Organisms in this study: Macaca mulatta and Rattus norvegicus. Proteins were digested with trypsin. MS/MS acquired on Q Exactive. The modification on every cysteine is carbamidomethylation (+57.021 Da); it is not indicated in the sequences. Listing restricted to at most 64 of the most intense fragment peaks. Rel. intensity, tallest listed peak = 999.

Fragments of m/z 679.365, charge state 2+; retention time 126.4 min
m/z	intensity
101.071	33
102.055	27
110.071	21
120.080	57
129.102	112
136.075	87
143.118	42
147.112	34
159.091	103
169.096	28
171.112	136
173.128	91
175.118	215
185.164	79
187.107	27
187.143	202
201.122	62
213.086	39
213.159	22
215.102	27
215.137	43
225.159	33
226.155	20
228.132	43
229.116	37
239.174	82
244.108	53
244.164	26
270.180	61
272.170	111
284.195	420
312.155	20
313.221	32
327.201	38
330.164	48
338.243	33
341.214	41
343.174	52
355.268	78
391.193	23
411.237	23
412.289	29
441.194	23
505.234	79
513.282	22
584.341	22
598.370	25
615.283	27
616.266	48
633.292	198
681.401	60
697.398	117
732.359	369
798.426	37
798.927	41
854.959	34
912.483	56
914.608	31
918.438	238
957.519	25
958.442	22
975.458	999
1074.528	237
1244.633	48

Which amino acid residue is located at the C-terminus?
Arginine, written R.

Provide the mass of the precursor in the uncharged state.
Neutral mass: 1356.715 Da; formula: (m/z − 1.00728) × 2.

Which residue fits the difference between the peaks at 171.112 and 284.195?
Observed 113.083, residue mass 113.084, matched to leucine or isoleucine (L/I).

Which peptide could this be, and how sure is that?
LGLVGWVQNTDR - firm

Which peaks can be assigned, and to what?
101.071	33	immonium Q
102.055	27	unassigned
110.071	21	unassigned
120.080	57	unassigned
129.102	112	unassigned
136.075	87	unassigned
143.118	42	a2
147.112	34	unassigned
159.091	103	immonium W
169.096	28	unassigned
171.112	136	b2
173.128	91	unassigned
175.118	215	y1
185.164	79	int LV-CO
187.107	27	unassigned
187.143	202	unassigned
201.122	62	unassigned
213.086	39	unassigned
213.159	22	int LV
215.102	27	unassigned
215.137	43	unassigned
225.159	33	unassigned
226.155	20	unassigned
228.132	43	int VQ
229.116	37	unassigned
239.174	82	unassigned
244.108	53	int GW
244.164	26	unassigned
270.180	61	int GLV
272.170	111	unassigned
284.195	420	b3
312.155	20	unassigned
313.221	32	unassigned
327.201	38	int GLVG
330.164	48	unassigned
338.243	33	unassigned
341.214	41	unassigned
343.174	52	int VGW
355.268	78	unassigned
391.193	23	y3
411.237	23	unassigned
412.289	29	unassigned
441.194	23	unassigned
505.234	79	y4
513.282	22	unassigned
584.341	22	unassigned
598.370	25	unassigned
615.283	27	y5-H2O
616.266	48	y5-NH3
633.292	198	y5
681.401	60	unassigned
697.398	117	unassigned
732.359	369	y6
798.426	37	unassigned
798.927	41	unassigned
854.959	34	unassigned
912.483	56	unassigned
914.608	31	unassigned
918.438	238	y7
957.519	25	unassigned
958.442	22	unassigned
975.458	999	y8
1074.528	237	y9
1244.633	48	y11

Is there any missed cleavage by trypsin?
None present.

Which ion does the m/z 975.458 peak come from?
m/z 975.458 represents y8, namely the last 8 residues (GWVQNTDR), charge 1+.

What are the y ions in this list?
y1, y3, y4, y5, y6, y7, y8, y9 and y11.